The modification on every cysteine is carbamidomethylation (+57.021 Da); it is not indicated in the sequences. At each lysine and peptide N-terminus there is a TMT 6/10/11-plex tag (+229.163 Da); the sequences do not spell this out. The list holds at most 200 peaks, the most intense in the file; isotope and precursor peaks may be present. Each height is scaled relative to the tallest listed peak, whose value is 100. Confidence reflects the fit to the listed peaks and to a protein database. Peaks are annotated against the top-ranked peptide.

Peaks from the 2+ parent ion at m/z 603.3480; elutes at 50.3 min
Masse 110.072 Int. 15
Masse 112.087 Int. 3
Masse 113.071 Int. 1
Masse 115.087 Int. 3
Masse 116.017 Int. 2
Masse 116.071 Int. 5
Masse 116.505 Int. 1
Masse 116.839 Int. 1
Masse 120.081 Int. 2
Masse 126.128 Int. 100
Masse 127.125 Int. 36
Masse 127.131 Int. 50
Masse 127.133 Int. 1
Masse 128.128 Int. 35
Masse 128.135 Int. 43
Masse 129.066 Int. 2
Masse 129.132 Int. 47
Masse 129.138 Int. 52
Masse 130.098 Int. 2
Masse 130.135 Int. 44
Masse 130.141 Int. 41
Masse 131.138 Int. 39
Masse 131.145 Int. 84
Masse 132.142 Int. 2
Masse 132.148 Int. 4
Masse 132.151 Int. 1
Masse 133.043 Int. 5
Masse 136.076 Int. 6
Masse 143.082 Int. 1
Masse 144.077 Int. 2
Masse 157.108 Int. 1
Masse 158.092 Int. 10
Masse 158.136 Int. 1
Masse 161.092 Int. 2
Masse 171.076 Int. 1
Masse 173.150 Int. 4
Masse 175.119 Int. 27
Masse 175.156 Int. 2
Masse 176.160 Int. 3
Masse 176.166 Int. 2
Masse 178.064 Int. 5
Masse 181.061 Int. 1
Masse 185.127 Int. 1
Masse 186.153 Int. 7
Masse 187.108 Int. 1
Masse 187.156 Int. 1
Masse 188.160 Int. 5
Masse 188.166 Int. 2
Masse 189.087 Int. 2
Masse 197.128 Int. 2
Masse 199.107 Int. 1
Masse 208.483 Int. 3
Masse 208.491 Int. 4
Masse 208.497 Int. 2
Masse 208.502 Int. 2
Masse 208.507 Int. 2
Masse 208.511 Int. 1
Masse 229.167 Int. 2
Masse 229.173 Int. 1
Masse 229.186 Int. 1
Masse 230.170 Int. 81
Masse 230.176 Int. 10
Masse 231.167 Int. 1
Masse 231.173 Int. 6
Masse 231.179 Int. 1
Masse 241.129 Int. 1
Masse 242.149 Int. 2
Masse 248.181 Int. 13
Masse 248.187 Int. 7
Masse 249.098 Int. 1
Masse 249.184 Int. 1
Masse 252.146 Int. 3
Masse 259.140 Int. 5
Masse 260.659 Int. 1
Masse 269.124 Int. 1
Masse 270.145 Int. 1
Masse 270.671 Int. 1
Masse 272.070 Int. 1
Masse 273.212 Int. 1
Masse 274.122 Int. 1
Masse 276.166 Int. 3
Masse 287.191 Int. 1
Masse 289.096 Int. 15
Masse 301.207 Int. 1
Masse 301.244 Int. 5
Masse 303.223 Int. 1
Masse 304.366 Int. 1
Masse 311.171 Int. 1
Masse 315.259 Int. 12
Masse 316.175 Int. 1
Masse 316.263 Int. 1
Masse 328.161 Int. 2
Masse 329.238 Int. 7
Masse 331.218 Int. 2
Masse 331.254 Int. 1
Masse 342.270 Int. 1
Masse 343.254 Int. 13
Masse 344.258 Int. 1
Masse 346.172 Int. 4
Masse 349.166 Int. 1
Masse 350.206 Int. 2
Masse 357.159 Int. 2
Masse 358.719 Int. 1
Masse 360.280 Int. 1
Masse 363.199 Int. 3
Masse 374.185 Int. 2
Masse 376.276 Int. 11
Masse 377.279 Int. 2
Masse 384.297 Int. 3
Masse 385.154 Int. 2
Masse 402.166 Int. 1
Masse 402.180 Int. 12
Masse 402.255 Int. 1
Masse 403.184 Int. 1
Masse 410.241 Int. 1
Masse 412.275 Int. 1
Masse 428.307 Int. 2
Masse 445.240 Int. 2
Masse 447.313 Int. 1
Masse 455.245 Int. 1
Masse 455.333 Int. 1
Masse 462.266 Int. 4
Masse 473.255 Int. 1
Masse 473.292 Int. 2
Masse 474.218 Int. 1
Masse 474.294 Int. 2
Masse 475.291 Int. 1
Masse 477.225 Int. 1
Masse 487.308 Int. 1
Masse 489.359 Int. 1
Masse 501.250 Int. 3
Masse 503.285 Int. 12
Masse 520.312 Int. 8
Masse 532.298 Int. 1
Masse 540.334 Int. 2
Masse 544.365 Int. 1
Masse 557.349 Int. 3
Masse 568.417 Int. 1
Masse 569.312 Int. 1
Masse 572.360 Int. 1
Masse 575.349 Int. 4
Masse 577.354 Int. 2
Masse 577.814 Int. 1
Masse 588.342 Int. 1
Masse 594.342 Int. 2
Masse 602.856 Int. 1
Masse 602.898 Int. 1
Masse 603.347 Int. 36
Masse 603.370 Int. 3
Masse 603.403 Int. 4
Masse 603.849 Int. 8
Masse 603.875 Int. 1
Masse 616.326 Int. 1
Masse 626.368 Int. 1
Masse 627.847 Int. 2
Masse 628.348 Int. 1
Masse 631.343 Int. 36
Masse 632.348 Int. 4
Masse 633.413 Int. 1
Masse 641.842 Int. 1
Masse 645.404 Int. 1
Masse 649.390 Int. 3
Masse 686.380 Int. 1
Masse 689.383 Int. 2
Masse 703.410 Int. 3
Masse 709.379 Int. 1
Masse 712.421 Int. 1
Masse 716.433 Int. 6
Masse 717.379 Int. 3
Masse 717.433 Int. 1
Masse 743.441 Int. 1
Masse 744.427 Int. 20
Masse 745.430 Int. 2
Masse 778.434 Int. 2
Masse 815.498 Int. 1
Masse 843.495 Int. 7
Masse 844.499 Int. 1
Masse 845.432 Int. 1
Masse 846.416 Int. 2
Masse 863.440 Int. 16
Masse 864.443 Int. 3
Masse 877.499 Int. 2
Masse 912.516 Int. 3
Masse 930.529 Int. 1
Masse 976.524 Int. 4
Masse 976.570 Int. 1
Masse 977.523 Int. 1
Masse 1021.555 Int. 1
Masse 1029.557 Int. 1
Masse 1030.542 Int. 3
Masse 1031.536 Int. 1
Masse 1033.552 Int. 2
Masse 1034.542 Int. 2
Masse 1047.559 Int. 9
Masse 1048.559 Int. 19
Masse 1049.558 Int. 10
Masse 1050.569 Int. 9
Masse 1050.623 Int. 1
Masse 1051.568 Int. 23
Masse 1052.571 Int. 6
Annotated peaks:
175.119	y1 +R
276.166	y2 +T
363.199	y3 +S
462.266	y4 +V
575.349	y5 +I
703.410	y6 +Q
863.440	y7 +C
343.254	b1 +I
503.285	b2 +C
631.343	b3 +Q
744.427	b4 +I
843.495	b5 +V
930.529	b6 +S
157.108	y1-H2O
158.092	y1-NH3
259.140	y2-NH3
346.172	y3-NH3
445.240	y4-NH3
686.380	y6-NH3
845.432	y7-H2O
846.416	y7-NH3
912.516	b6-H2O
315.259	a1
475.291	a2
716.433	a4
815.498	a5
594.342	parent-H2O^2
603.347	parent^2
402.180	int CQI
501.250	int CQIV
112.087	imm R-NH3
133.043	imm C(cam)
230.170	tag ion
126.128	reporter ion
127.125	reporter ion
127.131	reporter ion
127.133	reporter ion
128.128	reporter ion
128.135	reporter ion
129.132	reporter ion
129.138	reporter ion
130.135	reporter ion
130.141	reporter ion
131.138	reporter ion
131.145	reporter ion
132.142	reporter ion 13C
132.148	reporter ion 13C
231.173	tag ion 13C
316.263	a1 13C
344.258	b1 13C
403.184	int CQI 13C
603.849	parent^2 13C
632.348	b3 13C
717.433	a4 13C
745.430	b4 13C
844.499	b5 13C
864.443	y7 13C
Possible sequences:
  ICQIVSTR (confidence 0.99)
Error: +1.1 ppm | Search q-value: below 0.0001 | Protein's organism: Homo sapiens

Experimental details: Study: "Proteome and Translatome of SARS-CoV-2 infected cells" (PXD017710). Sample: Homo sapiens. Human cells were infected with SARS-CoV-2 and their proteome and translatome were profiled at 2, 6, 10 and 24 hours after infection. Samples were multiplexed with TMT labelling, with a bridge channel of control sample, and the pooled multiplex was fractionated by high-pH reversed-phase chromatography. Experimental condition: run type: fraction series; material: cells; fraction: 6. The sample was digested using trypsin. Acquisition: HCD on Q Exactive HF.